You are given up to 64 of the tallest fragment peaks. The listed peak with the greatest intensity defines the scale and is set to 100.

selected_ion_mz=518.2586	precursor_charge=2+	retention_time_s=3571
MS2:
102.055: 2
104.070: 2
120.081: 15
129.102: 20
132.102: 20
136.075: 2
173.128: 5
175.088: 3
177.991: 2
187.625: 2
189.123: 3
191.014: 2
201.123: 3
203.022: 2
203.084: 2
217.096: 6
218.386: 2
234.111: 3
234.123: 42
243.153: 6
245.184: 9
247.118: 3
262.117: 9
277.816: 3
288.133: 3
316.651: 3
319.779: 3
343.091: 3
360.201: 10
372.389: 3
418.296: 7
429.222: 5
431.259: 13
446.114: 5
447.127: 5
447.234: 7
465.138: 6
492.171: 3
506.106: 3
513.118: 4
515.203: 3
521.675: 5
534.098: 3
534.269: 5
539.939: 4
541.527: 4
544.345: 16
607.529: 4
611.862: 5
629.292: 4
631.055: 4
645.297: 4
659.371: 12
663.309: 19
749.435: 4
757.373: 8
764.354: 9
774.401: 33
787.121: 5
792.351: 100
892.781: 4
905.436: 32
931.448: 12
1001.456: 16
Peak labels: a2 234.123 | y7 774.401 | y1 132.102 | y5 544.345 | imm F 120.081 | y4 431.259 | y6 659.371 | b2 262.117 | y7-NH3 757.373 | y2 189.123 | b4 492.171
First choice: NFDDIKNGL
Probability: 0.99
Mods: none; Mass error: -0.6 ppm; Backbone bonds with an ion: 6 of 8; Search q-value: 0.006; Protein: Phosphatidylinositol 3-kinase catalytic subunit type 3 (PIK3C3, Q8NEB9); Position in protein: 407-415; Residues whose order the peaks leave open: N1-F2, K6-N7

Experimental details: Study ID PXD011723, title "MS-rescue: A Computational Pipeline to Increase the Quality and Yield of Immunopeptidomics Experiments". Taxonomy: Homo sapiens. Proteolytic digestion was not part of the sample preparation. MS instrument: Orbitrap Fusion Lumos.